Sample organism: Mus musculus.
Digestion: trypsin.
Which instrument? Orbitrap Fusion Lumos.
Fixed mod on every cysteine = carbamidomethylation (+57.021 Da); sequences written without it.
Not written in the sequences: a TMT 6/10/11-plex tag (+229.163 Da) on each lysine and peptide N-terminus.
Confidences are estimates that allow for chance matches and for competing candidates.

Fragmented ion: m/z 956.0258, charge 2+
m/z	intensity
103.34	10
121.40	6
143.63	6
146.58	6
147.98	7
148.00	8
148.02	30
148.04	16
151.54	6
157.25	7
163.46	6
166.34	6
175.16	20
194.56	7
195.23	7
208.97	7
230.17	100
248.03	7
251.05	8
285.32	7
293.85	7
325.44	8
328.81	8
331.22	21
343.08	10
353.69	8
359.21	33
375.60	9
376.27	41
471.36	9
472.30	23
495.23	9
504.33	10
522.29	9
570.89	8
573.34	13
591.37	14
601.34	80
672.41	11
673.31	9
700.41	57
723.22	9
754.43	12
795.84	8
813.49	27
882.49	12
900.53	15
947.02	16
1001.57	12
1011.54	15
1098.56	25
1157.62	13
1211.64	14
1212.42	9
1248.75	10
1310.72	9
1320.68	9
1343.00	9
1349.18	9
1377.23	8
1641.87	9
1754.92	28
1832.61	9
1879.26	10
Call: ELEVLSEQYSQK
Est. probability: 99%
PTMs: only the fixed ones
Mass error: -1.7 ppm
From protein: Myosin phosphatase Rho-interacting protein (Mprip, P97434)
Organism: Mus musculus
Measured neutral mass: 1910.037 Da
Annotation: [(230.17, "intact tag"), (601.34, "b3"), (700.41, "b4"), (376.27, "y1"), (359.21, "b1"), (813.49, "b5"), (1098.56, "y7"), (472.30, "b2"), (331.22, "a1"), (947.02, "parent-H2O++"), (900.53, "b6"), (1011.54, "y6"), (1211.64, "y8"), (591.37, "y3"), (1157.62, "b8"), (573.34, "a3"), (882.49, "y5"), (754.43, "y4"), (672.41, "a4"), (504.33, "y2"), (1310.72, "y9"), (1320.68, "b9")]